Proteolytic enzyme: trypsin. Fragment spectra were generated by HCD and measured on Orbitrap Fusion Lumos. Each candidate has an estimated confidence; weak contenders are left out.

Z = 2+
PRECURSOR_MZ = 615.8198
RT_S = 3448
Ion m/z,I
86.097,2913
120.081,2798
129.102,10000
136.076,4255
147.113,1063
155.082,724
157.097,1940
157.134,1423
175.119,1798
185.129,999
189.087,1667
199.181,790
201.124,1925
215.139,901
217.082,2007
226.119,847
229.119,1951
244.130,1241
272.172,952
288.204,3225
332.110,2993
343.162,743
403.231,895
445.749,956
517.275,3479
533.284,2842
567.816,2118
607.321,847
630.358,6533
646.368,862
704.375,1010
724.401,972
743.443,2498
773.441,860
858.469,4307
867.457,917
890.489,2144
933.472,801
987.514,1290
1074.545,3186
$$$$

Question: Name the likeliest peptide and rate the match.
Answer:
  GVSEDILNDLR: 0.99

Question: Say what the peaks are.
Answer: 129.102 -> a(2), 630.358 -> y(5), 858.469 -> y(7), 517.275 -> y(4), 288.204 -> y(2), 1074.545 -> y(9), 332.110 -> SED internal, 86.097 -> immonium L/I, 743.443 -> y(6), 217.082 -> SE internal, 229.119 -> DI internal, 157.097 -> b(2), 201.124 -> DI-CO internal, 175.119 -> y(1), 189.087 -> SE-CO internal, 987.514 -> y(8), 244.130 -> b(3), 403.231 -> y(3), 226.119 -> b(3)-H2O, 343.162 -> LND internal